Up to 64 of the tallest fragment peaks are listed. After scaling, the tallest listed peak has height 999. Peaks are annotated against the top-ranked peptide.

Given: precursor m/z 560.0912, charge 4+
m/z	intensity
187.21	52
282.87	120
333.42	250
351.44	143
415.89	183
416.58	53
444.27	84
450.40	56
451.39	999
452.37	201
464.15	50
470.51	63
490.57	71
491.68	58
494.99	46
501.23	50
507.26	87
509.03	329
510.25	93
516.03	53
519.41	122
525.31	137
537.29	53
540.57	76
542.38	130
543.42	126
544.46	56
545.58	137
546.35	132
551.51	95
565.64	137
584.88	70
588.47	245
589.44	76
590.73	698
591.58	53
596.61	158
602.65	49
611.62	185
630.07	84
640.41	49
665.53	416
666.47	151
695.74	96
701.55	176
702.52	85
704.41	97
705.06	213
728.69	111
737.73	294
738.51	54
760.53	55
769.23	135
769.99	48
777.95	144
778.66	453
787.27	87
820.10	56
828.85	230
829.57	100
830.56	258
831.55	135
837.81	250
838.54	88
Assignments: 451.39 (y1) | 282.87 (y2^2+) | 665.53 (y3) | 333.42 (y3^2+) | 611.62 (y8^2+) | 704.41 (y9^2+) | 769.23 (y10^2+) | 588.47 (b3) | 701.55 (b4) | 830.56 (b5) | 509.03 (b6^2+) | 565.64 (b7^2+) | 630.07 (b8^2+) | 737.73 (b10^2+) | 787.27 (b11^2+) | 837.81 (b12^2+) | 728.69 (b10-18^2+) | 452.37 (y1 isotope) | 589.44 (b3 isotope) | 666.47 (y3 isotope) | 702.52 (b4 isotope) | 831.55 (b5 isotope)
First choice: (tmtpro)-LGLIEWLENTVTLK(tmtpro), probability 99%
PTMs: a TMTpro tag on the N-terminus and a TMTpro tag on K14 | Molecular formula: C92[13C]14H175N19[15N]4O28 | Calculated mass: 2236.3328 Da | Explained intensity: 50% | Bond coverage: 10 of 13 | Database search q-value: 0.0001 | From protein: DNA-dependent protein kinase catalytic subunit (PRKDC, P78527) | Organism: Homo sapiens | Precursor neutral mass: 2236.336 Da

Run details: Sample organism: Homo sapiens. The sample: strain: HEK293T; material: cultured cells; extract: AHA-labelled newly synthesized proteins, streptavidin enrichment. The peptides result from digestion with trypsin. Peptides were fragmented with CID and the spectra were recorded on Orbitrap Fusion Lumos. Fragment m/z values are accurate only to about 0.5.